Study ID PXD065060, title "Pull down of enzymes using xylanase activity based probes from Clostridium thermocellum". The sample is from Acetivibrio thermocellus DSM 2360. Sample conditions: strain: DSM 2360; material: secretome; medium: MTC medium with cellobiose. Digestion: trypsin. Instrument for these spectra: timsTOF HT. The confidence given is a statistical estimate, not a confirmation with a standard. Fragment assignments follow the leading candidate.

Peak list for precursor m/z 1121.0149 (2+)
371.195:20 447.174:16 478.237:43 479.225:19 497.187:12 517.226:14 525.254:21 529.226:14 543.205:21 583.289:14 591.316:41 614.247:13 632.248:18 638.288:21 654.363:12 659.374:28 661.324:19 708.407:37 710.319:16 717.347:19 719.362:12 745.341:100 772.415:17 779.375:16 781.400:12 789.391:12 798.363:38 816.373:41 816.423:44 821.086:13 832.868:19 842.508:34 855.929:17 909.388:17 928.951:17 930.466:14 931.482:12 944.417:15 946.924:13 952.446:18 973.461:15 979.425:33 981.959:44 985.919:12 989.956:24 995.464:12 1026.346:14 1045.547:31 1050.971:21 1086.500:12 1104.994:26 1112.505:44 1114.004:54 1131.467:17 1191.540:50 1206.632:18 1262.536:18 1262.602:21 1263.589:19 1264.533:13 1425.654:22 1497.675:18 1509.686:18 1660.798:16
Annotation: 478.237 is y(4), 517.226 is b(6), 591.316 is y(5), 614.247 is b(7)-H2O, 632.248 is b(7), 719.362 is y(6), 745.341 is b(8), 798.363 is b(9)-H2O, 816.373 is b(9), 816.423 is y(7), 930.466 is y(8), 979.425 is b(10), 1112.505 is p-NH3++, 1191.540 is y(10), 1262.602 is y(11), 1425.654 is y(12), 1660.798 is y(15)-CH4SO
Interpretation: AATGSEDIAYANM(+15.99)NPQIEAMK
Certainty: 99%
Modified residues: oxidation on M13 | Formula: C93H149N25O35S2 | Mass error: +2.8 ppm | Share of listed intensity explained: 38% | Bond coverage: 11 of 20 | Taxon: Acetivibrio thermocellus | Precursor neutral mass: 2240.015 Da | Cleavage: one end was not made by the enzyme | Order taken from the database: A1-E6, N12-M13, E18-K21